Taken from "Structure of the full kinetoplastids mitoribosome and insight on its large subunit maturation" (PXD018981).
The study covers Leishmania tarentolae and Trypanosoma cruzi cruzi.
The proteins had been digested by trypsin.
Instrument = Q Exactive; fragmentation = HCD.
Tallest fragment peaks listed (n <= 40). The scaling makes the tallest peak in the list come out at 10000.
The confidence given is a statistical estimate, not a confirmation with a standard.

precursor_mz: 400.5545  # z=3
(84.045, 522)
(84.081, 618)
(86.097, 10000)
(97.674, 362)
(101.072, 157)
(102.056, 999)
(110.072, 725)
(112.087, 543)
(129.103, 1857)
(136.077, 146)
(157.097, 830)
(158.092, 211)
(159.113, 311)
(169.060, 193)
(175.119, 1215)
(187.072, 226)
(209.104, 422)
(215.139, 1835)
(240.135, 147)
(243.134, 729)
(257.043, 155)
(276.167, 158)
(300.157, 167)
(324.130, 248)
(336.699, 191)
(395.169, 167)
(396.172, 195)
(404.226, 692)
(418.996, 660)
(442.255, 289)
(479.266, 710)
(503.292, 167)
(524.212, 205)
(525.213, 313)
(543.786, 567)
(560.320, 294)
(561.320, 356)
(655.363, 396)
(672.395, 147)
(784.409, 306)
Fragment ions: y1 +R (175.12), y6 (672.40), y6^2+ (336.70), y9^2+ +GVE (479.27), y10^2+ +E (543.79), b2 +IE (243.13), b3 +G (300.16), y1-17 (158.09), y3-17 (442.26), y6-17 (655.36), y7-17 (784.41), a2 (215.14), internal-GV-28 (129.10), internal-GV (157.10), internal-EG-18 (169.06), internal-EG (187.07), imm. E-18 (84.05), imm. L/I (86.10), imm. Q (101.07), imm. E (102.06), imm. R-17 (112.09)
Best candidate: IEGVEGGVQRR
P(correct): 99%
Mass error: -0.1 ppm; Explained intensity: 78%; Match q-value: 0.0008; Protein: Uncharacterized protein (LtaPh_0501300, A0A640K9F6); Residues: 273-283; Species: Leishmania tarentolae; Residues whose order the peaks leave open: V4-E5, G6-R10
Looks chimeric with: AHDAELGVQTR, charge 3, m/z 399.54; its peaks: b2 (209.10), y2 (276.17), b3 (324.13), b4 (395.17), y3 (404.23), y4 (503.29), b5 (524.21), y5 (560.32)